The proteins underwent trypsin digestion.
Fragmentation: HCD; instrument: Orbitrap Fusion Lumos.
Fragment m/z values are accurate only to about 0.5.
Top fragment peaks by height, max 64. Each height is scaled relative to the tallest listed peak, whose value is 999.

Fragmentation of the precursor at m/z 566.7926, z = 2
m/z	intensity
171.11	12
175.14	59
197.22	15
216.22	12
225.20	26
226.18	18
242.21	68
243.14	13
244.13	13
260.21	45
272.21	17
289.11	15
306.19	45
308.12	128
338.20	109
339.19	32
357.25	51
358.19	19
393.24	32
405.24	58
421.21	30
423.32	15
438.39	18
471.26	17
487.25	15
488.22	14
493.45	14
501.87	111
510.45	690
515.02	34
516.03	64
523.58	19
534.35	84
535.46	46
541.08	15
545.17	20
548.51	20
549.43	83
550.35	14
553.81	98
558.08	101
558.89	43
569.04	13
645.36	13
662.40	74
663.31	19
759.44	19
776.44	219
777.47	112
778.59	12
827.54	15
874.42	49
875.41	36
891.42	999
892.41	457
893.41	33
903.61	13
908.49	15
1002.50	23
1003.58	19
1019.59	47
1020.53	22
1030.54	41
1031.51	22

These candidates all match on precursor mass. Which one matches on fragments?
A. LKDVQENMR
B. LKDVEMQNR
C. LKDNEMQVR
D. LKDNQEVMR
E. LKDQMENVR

D, peptide LKDNQEVMR. The number of matched b and y ions is 11 for A, 11 for B, 9 for C, 13 for D and 8 for E.

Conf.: near certain
Fragment ions:
- y7, 891.42
- y8++, 510.45
- y7 isotope, 892.41
- y6, 776.44
- y6 isotope, 777.47
- precursor-H2O++, 558.08
- y4, 534.35
- y5, 662.40
- b2, 242.21
- y1, 175.14
- y3, 405.24
- b3, 357.25
- y7-NH3, 874.42
- y8, 1019.59
- y2, 306.19
- y7-NH3 isotope, 875.41
- b2-NH3, 225.20
- y8-NH3, 1002.50
- y8 isotope, 1020.53
- y5 isotope, 663.31